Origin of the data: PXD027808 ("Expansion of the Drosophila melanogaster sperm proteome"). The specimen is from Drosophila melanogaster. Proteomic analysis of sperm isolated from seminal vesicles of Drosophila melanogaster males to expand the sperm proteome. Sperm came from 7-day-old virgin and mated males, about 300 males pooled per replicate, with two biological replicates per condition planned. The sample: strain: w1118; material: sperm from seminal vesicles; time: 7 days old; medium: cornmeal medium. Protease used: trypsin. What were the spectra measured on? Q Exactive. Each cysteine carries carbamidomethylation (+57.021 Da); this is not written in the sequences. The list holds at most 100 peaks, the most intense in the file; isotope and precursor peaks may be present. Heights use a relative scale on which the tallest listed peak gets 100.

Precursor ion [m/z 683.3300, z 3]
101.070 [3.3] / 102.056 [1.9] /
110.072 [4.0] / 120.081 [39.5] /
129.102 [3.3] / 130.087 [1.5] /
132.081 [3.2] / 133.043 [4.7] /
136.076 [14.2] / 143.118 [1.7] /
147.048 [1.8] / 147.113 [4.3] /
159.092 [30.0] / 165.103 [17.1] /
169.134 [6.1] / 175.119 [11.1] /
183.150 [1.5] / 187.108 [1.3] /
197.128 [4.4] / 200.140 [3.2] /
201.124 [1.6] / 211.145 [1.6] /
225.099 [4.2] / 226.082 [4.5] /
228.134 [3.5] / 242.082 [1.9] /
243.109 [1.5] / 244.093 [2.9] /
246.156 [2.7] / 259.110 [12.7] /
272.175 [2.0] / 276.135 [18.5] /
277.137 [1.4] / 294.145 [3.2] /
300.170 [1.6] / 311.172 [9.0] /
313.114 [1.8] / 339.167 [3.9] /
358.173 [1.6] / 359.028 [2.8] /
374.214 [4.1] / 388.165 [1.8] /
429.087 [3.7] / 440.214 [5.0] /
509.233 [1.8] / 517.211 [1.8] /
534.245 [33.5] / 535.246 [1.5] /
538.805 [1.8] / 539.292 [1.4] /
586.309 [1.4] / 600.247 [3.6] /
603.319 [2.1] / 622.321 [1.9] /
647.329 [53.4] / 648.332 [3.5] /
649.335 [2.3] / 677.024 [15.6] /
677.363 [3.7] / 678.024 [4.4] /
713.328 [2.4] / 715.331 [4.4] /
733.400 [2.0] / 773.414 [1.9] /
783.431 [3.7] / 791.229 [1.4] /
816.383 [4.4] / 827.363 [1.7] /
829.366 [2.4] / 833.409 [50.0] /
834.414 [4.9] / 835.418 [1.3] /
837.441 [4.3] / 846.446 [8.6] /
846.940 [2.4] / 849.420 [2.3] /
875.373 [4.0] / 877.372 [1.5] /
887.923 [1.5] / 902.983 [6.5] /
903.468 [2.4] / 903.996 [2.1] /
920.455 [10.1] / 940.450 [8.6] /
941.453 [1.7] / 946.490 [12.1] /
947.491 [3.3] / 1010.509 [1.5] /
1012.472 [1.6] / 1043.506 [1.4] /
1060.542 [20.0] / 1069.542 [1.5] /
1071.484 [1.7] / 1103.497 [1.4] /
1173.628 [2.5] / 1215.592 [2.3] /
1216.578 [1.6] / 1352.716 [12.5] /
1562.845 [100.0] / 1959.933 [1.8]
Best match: FQPVNECINLWLCQAR (prob. 99%)
Molecular formula: C90H138N26O25S2
Calculated mass: 2046.9768 Da
Precursor error: -4.2 ppm
Backbone bonds with an ion: 10 of 15
Order not fixed by the main ion series: F1-Q2, P3-C7
Explained peaks: 175.119 y1+, 246.156 y2+, 374.214 y3+, 534.245 y4+, 647.329 y5+, 833.409 y6+, 946.490 y7+, 1060.542 y8+, 1173.628 y9+, 276.135 b2+, 875.373 b7+, 1215.592 b10+, 816.383 y6-NH3+, 1043.506 y8-NH3+, 259.110 b2-NH3+, 169.134 int PV-CO, 197.128 int PV, 200.140 int IN-CO, 226.082 int NE-H2O, 228.134 int IN, 244.093 int NE, 272.175 int LW-CO, 300.170 int LW, 311.172 int PVN, 388.165 int CIN, 440.214 int PVNE, 517.211 int NECI, 600.247 int PVNEC, 713.328 int PVNECI, 101.070 Imm-Q, 102.056 Imm-E, 120.081 Imm-F, 133.043 Imm-C(cam), 159.092 Imm-W, 277.137 b2+ isotope, 535.246 y4+ isotope, 648.332 y5+ isotope, 649.335 y5+ 2nd isotope, 834.414 y6+ isotope, 835.418 y6+ 2nd isotope, 947.491 y7+ isotope